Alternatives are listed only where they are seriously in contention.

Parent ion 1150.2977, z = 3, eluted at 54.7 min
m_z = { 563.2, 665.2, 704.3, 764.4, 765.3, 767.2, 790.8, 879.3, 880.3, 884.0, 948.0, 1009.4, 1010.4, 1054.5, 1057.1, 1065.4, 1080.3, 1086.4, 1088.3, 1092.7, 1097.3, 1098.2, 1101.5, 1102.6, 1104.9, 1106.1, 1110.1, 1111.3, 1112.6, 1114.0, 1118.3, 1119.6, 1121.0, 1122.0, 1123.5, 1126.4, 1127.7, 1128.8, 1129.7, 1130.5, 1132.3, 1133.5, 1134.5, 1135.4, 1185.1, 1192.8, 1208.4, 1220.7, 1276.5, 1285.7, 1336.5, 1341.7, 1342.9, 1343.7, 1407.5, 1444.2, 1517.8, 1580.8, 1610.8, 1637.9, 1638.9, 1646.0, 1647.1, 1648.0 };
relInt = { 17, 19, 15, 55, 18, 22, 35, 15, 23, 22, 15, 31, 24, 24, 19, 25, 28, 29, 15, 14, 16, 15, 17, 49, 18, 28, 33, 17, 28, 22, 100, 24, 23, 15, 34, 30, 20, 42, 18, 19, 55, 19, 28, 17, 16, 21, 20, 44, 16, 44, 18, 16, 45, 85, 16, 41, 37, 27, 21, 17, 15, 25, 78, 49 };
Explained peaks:
ion	m/z
b2	563.2
y4	665.2
y5	764.4
y5 M+1	765.3
b4	767.2
y10²⁺ or y17³⁺	790.8
y6	879.3
b5	880.3
y12²⁺	884.0
y13²⁺	948.0
b6	1009.4
b6 M+1	1010.4
y15²⁺	1057.1
y7	1065.4
b7	1080.3
y16²⁺	1121.0
y17²⁺	1185.1
b17²⁺	1192.8
b8	1208.4
y18²⁺	1220.7
b9	1336.5
y20²⁺	1341.7
b19²⁺	1342.9
b10	1407.5
y22²⁺	1444.2
y23²⁺	1517.8
y10	1580.8
Call: (tmt)-WFGFLEAQQAFQSVGTK(tmt)WDVSTTK(tmt)
Assignment confidence: 99%
PTMs: a TMT 6/10/11-plex tag on the N-terminus, a TMT 6/10/11-plex tag on K17 and a TMT 6/10/11-plex tag on K24 | Theoretical neutral mass: 3447.8436 Da | Error: +8.0 ppm | Bond coverage: 16 of 23 | Observed mass: 3447.871 Da | Order not shown by the fragments: G3-F4, S13-V14, G15-K17, S21-K24

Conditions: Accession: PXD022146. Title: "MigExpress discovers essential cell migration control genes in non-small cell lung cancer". In terms of species, the sample is from Homo sapiens. Conditions of this sample: material: cultured cells (cell lysate); medium: RPMI with 10% FBS. Digestion of the proteins employed trypsin. Which instrument and fragmentation? Orbitrap Fusion Lumos and CID. Fragment tolerance: 0.5 m/z.